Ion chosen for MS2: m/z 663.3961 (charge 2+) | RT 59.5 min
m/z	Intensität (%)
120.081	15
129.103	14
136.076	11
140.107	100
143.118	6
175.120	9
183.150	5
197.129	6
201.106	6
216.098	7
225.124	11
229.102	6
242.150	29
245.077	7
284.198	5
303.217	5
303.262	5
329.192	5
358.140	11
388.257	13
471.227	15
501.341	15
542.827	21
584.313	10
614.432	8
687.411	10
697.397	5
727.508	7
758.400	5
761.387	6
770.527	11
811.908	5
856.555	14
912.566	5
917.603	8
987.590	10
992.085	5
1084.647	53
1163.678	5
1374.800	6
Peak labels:
| m/z | ion |
|---|---|
| 388.257 | y3+ +GK(+56.03)K |
| 501.341 | y4+ +I |
| 614.432 | y5+ +I |
| 727.508 | y6+ +L |
| 856.555 | y7+ +E |
| 987.590 | y8+ +M |
| 1084.647 | y9+ +P |
| 542.827 | y9++ |
| 242.150 | b2+ +GK(+56.03) |
| 129.103 | y1-H2O+ |
| 225.124 | b2-NH3+ |
| 284.198 | internal IIG |
| 471.227 | internal PMEL |
| 584.313 | internal PMELI |
| 697.397 | internal PMELII |
Best candidate: GK(+56.03)PMELIIGK(+56.03)K
Estimated confidence: fairly confident, 90%
Precursor error: -0.9 ppm
Share of listed intensity explained: 46%
Cleavages seen: 7 of 10
From protein: AH receptor-interacting protein (AIP, O00170)
Precursor neutral mass: 1324.778 Da
Residues the ladder does not order: G1-K2, G9-K11

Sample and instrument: Derived from Homo sapiens. Sample conditions: strain: U2OS; material: cells (histone gel bands from total extract). enzyme=trypsin. MS instrument: Q Exactive HF | fragmentation: HCD.